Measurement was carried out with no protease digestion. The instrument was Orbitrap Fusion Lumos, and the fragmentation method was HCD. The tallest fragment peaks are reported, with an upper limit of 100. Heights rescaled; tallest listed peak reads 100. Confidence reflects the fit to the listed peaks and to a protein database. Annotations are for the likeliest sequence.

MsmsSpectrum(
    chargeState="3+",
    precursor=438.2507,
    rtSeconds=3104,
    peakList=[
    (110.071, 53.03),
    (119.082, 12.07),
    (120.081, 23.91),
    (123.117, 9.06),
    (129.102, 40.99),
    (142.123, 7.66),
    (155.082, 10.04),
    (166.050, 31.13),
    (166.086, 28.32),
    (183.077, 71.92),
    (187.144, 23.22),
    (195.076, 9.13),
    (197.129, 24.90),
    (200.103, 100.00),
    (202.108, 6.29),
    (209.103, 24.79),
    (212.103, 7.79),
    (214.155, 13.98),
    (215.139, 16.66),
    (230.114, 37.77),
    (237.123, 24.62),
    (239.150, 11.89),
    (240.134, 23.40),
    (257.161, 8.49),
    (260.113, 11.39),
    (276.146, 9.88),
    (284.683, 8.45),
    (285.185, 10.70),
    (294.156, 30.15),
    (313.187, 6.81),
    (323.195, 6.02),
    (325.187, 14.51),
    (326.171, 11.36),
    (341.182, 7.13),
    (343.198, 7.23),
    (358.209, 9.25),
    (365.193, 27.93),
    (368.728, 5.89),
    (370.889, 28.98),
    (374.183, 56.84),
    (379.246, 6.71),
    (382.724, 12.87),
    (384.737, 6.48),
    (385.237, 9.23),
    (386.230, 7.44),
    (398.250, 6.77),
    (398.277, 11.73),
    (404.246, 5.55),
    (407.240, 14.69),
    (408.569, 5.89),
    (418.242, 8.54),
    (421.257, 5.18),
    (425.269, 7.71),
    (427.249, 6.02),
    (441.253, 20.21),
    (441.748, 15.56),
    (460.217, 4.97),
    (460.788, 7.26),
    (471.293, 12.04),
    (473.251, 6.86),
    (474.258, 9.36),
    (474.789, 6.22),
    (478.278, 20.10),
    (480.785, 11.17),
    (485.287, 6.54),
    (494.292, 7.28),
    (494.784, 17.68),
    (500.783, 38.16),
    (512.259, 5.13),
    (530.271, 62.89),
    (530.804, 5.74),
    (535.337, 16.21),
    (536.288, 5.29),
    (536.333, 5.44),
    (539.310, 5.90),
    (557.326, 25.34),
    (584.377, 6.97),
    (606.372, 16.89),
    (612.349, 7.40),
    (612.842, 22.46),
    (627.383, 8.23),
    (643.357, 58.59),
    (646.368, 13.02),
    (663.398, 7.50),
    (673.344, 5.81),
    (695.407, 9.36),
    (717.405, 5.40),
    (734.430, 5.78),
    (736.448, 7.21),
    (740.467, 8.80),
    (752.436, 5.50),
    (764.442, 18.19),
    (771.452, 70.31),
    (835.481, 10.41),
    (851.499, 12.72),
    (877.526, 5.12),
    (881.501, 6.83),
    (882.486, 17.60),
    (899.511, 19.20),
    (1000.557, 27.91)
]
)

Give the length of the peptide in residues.
Residue count: 12.

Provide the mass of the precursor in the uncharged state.
Using (m/z − 1.00728) × 3, the mass is 1311.730 Da.

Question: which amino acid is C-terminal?
That is phenylalanine (F).

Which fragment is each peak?
166.09: y1 | 237.12: y2 | 374.18: y3 | 473.25: y4 | 530.27: y5 | 643.36: y6 | 771.45: y7 | 386.23: y7²⁺ | 899.51: y8 | 1000.56: y9 | 500.78: y9²⁺ | 557.33: y10²⁺ | 200.10: b2 | 313.19: b3 | 882.49: y8-NH3 | 441.75: y8-NH3²⁺ | 612.35: y11-H2O²⁺ | 612.84: y11-NH3²⁺ | 183.08: b2-NH3 | 187.14: int IT-CO | 197.13: int IT-H2O | 209.10: int HA | 212.10: int TQ-H2O | 215.14: int IT | 230.11: int TQ | 257.16: int QK | 294.16: int GVH | 325.19: int QIT-H2O | 343.20: int QIT | 358.21: int TQK | 365.19: int GVHA | 398.28: int KIGV | 407.24: int IGVH | 471.29: int ITQK | 110.07: imm H | 120.08: imm F

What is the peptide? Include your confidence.
1. AQITQKIGVHAF, confident

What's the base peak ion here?
The signal at m/z 200.103 corresponds to b2, namely the first 2 residues (AQ), charge 1+.

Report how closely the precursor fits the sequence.
The error is +0.3 ppm relative to the theoretical m/z of 438.2506.

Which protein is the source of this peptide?
Ubiquitin-like protein ISG15 (ISG15, P05161), residues 30 to 41.